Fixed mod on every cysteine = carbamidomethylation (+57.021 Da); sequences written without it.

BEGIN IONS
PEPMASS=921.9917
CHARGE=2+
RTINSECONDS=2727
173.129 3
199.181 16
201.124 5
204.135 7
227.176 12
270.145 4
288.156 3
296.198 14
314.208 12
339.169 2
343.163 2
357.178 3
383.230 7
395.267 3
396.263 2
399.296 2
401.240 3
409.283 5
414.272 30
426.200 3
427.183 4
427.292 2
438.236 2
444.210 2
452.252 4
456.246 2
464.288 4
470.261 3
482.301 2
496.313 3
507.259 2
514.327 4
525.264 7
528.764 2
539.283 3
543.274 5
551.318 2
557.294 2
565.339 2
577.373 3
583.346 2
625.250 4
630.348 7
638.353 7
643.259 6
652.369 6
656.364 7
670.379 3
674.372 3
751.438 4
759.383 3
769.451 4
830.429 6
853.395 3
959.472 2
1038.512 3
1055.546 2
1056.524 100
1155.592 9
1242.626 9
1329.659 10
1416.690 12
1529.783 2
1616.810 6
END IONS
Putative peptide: IISLSSSVPEAESQ[Deamidated]PIGK, near certain
Formula: C80H135N19O30 | Error: +3.6 ppm | From protein: Protein cordon-bleu (COBL, O75128) | Location: 749-766 | Protein's organism: Homo sapiens | Precursor neutral mass: 1841.969 Da | Order not shown by the fragments: A11-E12, S13-Q14, P15-I16, G17-K18
Assignments: [(173.129, "internal-IS-CO"), (199.181, "a2"), (201.124, "internal-IS"), (204.135, "y2"), (227.176, "b2"), (270.145, "internal-SLS-H2O"), (288.156, "internal-SLS"), (296.198, "b3-H2O"), (314.208, "b3"), (396.263, "y4-H2O"), (399.296, "a4"), (401.240, "internal-ISLS"), (409.283, "b4-H2O"), (414.272, "y4"), (427.183, "internal-PEAE"), (427.292, "b4"), (496.313, "b5-H2O"), (514.327, "b5"), (528.764, "y10^2"), (583.346, "b6-H2O"), (630.348, "y6"), (643.259, "internal-PEAESQ[Deamidated]"), (670.379, "b7-H2O"), (769.451, "b8-H2O"), (830.429, "y8"), (959.472, "y9"), (1038.512, "y10-H2O"), (1056.524, "y10"), (1155.592, "y11"), (1242.626, "y12"), (1329.659, "y13"), (1416.690, "y14"), (1529.783, "y15"), (1616.810, "y16")]

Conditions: Biological source: Homo sapiens. Peptides were generated by digestion with trypsin. Spectra were acquired by HCD fragmentation.